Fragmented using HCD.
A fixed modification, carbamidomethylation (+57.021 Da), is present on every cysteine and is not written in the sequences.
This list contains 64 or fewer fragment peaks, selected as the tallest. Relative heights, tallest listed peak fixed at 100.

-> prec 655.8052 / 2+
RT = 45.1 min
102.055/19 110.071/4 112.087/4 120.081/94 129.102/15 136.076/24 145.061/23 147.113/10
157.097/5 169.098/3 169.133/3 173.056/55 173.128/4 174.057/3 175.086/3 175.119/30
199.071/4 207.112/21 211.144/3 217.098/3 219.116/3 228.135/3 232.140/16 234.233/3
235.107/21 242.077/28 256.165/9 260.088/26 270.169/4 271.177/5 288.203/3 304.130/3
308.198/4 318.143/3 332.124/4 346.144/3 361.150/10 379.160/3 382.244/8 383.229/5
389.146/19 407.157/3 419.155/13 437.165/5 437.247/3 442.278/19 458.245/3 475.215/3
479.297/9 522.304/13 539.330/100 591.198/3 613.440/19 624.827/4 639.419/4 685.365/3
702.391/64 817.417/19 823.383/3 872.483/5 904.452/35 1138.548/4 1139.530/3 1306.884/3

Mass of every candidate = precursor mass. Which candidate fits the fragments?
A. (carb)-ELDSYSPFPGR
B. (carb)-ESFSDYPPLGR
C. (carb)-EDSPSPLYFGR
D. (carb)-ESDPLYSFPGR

Pick B, (carb)-ESFSDYPPLGR.

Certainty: high
Identified fragments:
y1	175.119
y2	232.140
y4	442.278
y5	539.330
y5^2+	270.169
y6	702.391
y7	817.417
y8	904.452
y10	1138.548
b1	173.056
b2	260.088
b3	407.157
y5-NH3	522.304
y6-NH3	685.365
b2-H2O	242.077
b3-H2O	389.146
a1	145.061
a3	379.160
int(SF-CO)	207.112
int(PL)	211.144
int(SF-H2O)	217.098
int(SF)	235.107
int(PPL)	308.198
int(SFSD)	437.165
immonium E	102.055
immonium R-NH3	112.087
immonium F	120.081
immonium Y	136.076
b1 iso1	174.057